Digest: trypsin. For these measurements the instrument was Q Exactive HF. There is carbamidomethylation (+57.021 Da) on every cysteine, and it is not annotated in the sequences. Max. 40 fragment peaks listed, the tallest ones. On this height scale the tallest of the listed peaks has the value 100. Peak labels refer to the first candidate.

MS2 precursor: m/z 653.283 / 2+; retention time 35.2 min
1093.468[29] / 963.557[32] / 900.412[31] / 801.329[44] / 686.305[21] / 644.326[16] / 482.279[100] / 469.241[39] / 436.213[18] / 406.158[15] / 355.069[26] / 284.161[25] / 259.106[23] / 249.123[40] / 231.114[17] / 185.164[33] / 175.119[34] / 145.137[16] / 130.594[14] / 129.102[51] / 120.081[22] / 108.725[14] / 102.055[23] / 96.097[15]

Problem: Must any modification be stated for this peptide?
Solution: No modifications to list.

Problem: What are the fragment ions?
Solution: y(1) +R = 175.119; y(4) +SSS = 436.213; y(6) +SY = 686.305; y(7) +D = 801.329; y(8) +V = 900.412; b(3) +EFE = 406.158; b(2)-H2O = 259.106; a(1) = 102.055; a(2) = 249.123; Imm-F = 120.081

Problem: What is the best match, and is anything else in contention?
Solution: {"EFEVDSYSSSR": 0.99}

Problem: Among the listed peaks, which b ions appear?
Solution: b3.

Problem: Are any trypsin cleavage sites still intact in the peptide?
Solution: No missed cleavages.

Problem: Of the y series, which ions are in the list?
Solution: y1, y4, y6, y7 and y8.